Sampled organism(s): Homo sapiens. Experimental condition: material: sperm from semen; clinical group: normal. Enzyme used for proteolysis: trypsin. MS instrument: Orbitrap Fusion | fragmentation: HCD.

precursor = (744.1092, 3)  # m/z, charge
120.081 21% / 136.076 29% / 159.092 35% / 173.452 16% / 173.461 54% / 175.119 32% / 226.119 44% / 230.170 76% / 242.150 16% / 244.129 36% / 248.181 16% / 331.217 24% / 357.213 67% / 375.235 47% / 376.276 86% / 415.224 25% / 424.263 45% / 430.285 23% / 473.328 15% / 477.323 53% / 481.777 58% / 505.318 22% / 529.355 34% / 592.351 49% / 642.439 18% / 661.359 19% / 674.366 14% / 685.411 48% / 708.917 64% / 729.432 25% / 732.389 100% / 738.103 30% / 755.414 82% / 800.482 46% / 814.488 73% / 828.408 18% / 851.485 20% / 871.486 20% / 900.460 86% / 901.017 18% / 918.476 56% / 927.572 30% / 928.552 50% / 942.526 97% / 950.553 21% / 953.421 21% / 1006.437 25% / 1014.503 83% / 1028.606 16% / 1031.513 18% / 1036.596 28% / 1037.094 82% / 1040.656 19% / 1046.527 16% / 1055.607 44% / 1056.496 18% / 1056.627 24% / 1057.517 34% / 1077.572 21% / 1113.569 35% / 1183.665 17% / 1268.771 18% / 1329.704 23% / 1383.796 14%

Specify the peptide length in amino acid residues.
The peptide is 16 residues long.

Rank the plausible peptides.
{"(tmt)-TVVLGDLLIDDK(tmt)DTVR": 0.99}

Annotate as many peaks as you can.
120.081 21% [?] / 136.076 29% [?] / 159.092 35% [?] / 173.452 16% [?] / 173.461 54% [?] / 175.119 32% [y1] / 226.119 44% [?] / 230.170 76% [cleaved tag] / 242.150 16% [?] / 244.129 36% [?] / 248.181 16% [?] / 331.217 24% [b1] / 357.213 67% [?] / 375.235 47% [y3] / 376.276 86% [?] / 415.224 25% [?] / 424.263 45% [y5(2+)] / 430.285 23% [b2] / 473.328 15% [?] / 477.323 53% [?] / 481.777 58% [y6(2+)] / 505.318 22% [?] / 529.355 34% [b3] / 592.351 49% [?] / 642.439 18% [b4] / 661.359 19% [?] / 674.366 14% [?] / 685.411 48% [?] / 708.917 64% [y10(2+)] / 729.432 25% [?] / 732.389 100% [?] / 738.103 30% [prec-18(3+)] / 755.414 82% [?] / 800.482 46% [?] / 814.488 73% [b6] / 828.408 18% [?] / 851.485 20% [y13(2+)] / 871.486 20% [?] / 900.460 86% [?] / 901.017 18% [y14(2+)] / 918.476 56% [?] / 927.572 30% [b7] / 928.552 50% [b13(2+)] / 942.526 97% [?] / 950.553 21% [y15(2+)] / 953.421 21% [?] / 1006.437 25% [?] / 1014.503 83% [?] / 1028.606 16% [b15(2+)] / 1031.513 18% [?] / 1036.596 28% [?] / 1037.094 82% [?] / 1040.656 19% [b8] / 1046.527 16% [?] / 1055.607 44% [?] / 1056.496 18% [?] / 1056.627 24% [?] / 1057.517 34% [?] / 1077.572 21% [y7] / 1113.569 35% [?] / 1183.665 17% [?] / 1268.771 18% [b10] / 1329.704 23% [?] / 1383.796 14% [b11]